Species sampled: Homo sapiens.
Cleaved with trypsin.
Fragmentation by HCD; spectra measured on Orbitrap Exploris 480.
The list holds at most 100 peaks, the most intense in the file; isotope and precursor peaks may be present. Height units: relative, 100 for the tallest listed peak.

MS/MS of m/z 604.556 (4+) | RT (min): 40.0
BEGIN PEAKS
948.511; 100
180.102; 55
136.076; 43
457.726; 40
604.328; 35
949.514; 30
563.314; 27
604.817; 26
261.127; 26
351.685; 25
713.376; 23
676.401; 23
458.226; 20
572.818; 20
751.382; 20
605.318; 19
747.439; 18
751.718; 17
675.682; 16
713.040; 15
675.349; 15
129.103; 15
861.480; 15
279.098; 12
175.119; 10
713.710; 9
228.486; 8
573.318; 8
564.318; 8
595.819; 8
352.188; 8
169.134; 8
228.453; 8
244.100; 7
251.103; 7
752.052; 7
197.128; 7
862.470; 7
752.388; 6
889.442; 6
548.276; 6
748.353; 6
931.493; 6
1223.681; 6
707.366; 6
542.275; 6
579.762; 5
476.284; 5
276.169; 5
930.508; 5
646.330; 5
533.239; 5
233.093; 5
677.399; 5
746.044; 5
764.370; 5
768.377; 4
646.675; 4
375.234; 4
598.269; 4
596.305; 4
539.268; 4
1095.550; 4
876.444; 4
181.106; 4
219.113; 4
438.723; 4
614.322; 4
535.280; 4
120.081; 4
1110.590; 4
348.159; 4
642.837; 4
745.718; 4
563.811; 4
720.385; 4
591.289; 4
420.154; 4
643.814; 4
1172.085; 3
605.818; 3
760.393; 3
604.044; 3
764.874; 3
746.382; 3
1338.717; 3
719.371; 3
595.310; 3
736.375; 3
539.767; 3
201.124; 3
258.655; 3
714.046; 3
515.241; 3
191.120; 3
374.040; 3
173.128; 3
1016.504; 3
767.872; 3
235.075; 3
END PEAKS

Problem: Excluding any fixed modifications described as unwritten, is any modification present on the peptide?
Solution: No modification to report.

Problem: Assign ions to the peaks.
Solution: 175.119 -> y(1); 258.655 -> y(4)++; 351.685 -> y(6)++; 457.726 -> y(8)++; 515.241 -> y(9)++; 579.762 -> y(10)++; 643.814 -> y(11)++; 646.330 -> y(17)+++; 675.349 -> y(18)+++; 713.040 -> y(19)+++; 279.098 -> b(2); 1016.504 -> b(9); 751.382 -> b(13)++; 748.353 -> y(13)-H2O++; 931.493 -> y(16)-H2O++; 251.103 -> a(2); 136.076 -> imm Y; 352.188 -> y(6)++ isotope; 458.226 -> y(8)++ isotope; 675.682 -> y(18)+++ isotope; 713.376 -> y(19)+++ isotope; 713.710 -> y(19)+++ 2nd isotope; 714.046 -> y(19)+++ 3rd isotope

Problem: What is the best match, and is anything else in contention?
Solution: YDLSGRPLNIKEDPDGENARR
Reliability: very high, 99%
Probably co-isolated: LM(ox)SNALSTVTR, charge 2, m/z 604.82; its peaks: 261.127 -> b(2); 276.169 -> y(2); 348.159 -> b(3); 375.234 -> y(3); 476.284 -> y(4); 533.239 -> b(5); 563.314 -> y(5); 676.401 -> y(6); 747.439 -> y(7); 861.480 -> y(8); 948.511 -> y(9); 1095.550 -> y(10)